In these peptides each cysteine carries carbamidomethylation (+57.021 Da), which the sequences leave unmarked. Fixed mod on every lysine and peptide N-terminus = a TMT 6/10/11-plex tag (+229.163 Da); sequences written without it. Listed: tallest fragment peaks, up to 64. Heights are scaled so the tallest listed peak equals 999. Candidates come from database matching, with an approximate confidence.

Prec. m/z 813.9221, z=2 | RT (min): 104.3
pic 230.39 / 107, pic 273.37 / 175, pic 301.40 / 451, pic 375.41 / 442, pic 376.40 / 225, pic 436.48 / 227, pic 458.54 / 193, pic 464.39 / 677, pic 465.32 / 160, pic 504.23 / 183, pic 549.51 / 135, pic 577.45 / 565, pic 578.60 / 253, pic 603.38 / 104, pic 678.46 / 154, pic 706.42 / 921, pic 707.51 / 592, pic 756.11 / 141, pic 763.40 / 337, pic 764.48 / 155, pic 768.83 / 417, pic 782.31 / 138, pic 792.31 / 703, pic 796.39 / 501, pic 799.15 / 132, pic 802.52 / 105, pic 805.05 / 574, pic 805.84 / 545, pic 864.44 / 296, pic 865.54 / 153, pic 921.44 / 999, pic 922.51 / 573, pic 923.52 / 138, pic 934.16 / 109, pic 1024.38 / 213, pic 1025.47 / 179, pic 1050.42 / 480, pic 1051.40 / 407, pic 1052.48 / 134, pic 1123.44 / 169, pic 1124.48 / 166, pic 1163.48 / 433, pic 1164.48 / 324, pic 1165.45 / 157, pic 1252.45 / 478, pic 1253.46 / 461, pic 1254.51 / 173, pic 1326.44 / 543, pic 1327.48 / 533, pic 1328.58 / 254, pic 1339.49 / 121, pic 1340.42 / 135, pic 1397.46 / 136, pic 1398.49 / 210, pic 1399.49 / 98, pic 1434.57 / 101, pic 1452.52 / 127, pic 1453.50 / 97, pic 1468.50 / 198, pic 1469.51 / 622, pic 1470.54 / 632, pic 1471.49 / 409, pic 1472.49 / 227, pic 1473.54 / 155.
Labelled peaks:
| m/z | ion |
|---|---|
| 375.41 | y3 +SLR |
| 504.23 | y4 +E |
| 603.38 | y5 +V |
| 921.44 | y8 +GTC |
| 1050.42 | y9 +E |
| 1163.48 | y10 +L |
| 1326.44 | y11 +Y |
| 301.40 | b1 +A |
| 464.39 | b2 +Y |
| 577.45 | b3 +L |
| 706.42 | b4 +E |
| 1024.38 | b7 +GTC |
| 1123.44 | b8 +V |
| 1252.45 | b9 +E |
| 1339.49 | b10 +S |
| 1452.52 | b11 +L |
| 273.37 | a1 |
| 436.48 | a2 |
| 549.51 | a3 |
| 678.46 | a4 |
| 763.40 | y6 or b5 |
| 864.44 | y7 or b6 |
| 805.05 | parent-H2O(2+) |
| 465.32 | b2 iso1 |
| 578.60 | b3 iso1 |
| 922.51 | y8 iso1 |
| 1051.40 | y9 iso1 |
| 1164.48 | y10 iso1 |
| 1253.46 | b9 iso1 |
| 1327.48 | y11 iso1 |
| 1453.50 | b11 iso1 |
Putative IDs:
1) AYLEGTCVESLR 0.99
Precursor mass error: +0.6 ppm
Protein: MHC class I heavy chain (H2-D1, Q95457)
Protein's organism: Mus musculus
Order not shown by the fragments: G5-C7

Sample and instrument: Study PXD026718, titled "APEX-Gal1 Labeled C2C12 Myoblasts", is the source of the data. Organism: Mus musculus. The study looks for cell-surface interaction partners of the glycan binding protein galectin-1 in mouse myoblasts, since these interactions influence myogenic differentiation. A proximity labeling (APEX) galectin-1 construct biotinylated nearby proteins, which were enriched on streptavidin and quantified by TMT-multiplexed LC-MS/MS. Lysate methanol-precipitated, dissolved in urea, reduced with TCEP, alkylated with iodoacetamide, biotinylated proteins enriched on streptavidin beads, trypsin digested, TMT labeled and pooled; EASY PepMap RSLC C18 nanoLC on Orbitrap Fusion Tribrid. Sample conditions: strain: C2C12; material: myoblast cells; treatment: APEX-galectin-1 proximity labeling; extract: streptavidin enrichment of biotinylated proteins. Digestion enzyme: trypsin. Instrument: Orbitrap Fusion, CID. Fragment tolerance: 0.5 m/z.